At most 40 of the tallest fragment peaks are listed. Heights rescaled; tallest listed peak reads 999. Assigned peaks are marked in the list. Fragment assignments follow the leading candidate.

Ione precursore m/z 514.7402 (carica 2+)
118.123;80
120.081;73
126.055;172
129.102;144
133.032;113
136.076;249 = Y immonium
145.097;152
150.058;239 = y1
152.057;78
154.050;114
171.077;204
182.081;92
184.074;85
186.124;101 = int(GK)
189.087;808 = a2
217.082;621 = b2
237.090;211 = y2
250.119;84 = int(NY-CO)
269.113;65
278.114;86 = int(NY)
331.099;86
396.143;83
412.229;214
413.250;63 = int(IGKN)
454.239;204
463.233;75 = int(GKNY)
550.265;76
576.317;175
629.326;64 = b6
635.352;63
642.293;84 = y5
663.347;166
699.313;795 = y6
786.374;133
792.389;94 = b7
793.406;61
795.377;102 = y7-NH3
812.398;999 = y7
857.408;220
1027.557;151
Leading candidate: SEIGKNYSM, 99%
Precursor mass error: +1.4 ppm | Matched intensity: 61% | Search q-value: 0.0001 | Residues the ladder does not order: S1-E2, K5-N6

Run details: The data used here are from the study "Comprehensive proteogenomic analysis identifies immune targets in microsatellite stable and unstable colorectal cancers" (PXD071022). The biological source of the sample is Homo sapiens. Experimental condition: material: primary tumor tissue (sigmoid colon); clinical group: colon adenocarcinoma; extract: HLA class I peptides (W6/32 immunoprecipitation). Was there a digestion step? No, the peptides were measured without protease treatment. Note that the instrument was Orbitrap Ascend.